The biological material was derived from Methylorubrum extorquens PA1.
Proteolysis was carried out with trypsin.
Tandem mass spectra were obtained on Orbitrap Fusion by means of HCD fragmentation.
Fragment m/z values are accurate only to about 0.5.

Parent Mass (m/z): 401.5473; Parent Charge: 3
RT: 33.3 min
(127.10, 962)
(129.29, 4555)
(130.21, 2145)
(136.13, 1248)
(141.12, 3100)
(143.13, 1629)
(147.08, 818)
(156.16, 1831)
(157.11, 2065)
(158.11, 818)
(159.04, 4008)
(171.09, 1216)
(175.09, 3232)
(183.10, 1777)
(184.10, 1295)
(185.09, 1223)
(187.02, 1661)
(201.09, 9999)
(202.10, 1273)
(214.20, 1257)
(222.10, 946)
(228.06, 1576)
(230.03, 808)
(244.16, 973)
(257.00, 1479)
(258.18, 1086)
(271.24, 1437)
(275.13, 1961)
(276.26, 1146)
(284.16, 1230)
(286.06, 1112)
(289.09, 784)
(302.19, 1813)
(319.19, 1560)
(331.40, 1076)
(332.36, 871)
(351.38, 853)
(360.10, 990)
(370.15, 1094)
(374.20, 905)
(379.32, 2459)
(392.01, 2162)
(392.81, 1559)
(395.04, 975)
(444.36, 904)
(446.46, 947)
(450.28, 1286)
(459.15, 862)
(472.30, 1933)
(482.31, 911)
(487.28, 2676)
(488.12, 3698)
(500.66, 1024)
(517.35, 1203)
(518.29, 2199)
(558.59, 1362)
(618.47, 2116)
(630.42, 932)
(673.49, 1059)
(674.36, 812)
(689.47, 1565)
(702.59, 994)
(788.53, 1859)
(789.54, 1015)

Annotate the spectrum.
y1 at 147.08 | a2 at 201.09 | y2 at 275.13 | b3 at 286.06 | y3 at 374.20 | y8²⁺ at 459.15 | y4 at 487.28 | y9²⁺ at 488.12 | y6 at 673.49 | y7 at 788.53 | y7 isotope at 789.54

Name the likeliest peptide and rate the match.
DLGEDDALVKK
Assignment confidence: high
Alternatives: n/a

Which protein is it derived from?
2-oxoglutarate dehydrogenase E1 component (sucA, Q8KTE5), residues 48 to 58 (shared; other genes: 2).

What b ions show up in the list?
b3.

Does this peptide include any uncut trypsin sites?
1 left uncut: after K10.